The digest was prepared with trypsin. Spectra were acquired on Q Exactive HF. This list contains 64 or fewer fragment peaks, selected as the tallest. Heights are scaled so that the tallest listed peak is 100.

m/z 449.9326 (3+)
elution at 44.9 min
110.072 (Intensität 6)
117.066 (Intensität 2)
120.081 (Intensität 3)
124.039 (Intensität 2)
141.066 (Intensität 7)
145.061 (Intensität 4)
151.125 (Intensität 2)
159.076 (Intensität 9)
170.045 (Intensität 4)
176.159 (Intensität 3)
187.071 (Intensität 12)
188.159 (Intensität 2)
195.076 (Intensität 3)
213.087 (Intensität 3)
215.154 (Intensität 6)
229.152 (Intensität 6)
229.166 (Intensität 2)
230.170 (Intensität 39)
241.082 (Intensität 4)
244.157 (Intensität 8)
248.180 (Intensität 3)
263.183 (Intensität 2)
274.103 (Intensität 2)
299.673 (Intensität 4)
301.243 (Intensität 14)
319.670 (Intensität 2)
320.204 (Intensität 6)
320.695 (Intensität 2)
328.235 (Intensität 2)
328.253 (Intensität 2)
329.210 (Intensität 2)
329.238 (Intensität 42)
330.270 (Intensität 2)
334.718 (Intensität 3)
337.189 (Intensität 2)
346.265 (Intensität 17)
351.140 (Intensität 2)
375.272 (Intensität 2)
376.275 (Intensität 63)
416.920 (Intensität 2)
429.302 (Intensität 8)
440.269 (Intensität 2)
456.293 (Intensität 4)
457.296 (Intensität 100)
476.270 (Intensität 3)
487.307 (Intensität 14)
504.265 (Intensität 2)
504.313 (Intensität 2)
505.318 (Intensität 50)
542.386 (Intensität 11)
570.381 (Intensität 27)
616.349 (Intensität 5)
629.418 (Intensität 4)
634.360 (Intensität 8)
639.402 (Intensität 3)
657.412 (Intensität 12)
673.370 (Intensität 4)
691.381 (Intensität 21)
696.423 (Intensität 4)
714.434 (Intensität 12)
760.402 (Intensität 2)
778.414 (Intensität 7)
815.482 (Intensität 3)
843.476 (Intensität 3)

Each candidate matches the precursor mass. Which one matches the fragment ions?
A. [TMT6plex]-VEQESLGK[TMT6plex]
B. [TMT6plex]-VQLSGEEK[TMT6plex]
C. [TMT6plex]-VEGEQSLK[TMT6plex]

The answer is [TMT6plex]-VQLSGEEK[TMT6plex], option B. The b and y ion matches total 2 for A, 11 for B and 2 for C.

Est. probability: 0.99
Peaks accounted for:
- 376.28: y1
- 505.32: y2
- 634.36: y3
- 691.38: y4
- 778.41: y5
- 329.24: b1
- 457.30: b2
- 570.38: b3
- 657.41: b4
- 714.43: b5
- 843.48: b6
- 487.31: y2-H2O
- 244.16: y2-H2O++
- 616.35: y3-H2O
- 673.37: y4-H2O
- 337.19: y4-H2O++
- 760.40: y5-H2O
- 440.27: b2-NH3
- 639.40: b4-H2O
- 696.42: b5-H2O
- 301.24: a1
- 429.30: a2
- 542.39: a3
- 629.42: a4
- 815.48: a6
- 117.07: SG-CO internal
- 145.06: SG internal
- 159.08: GE-CO internal
- 187.07: GE internal
- 274.10: SGE internal
- 230.17: tag ion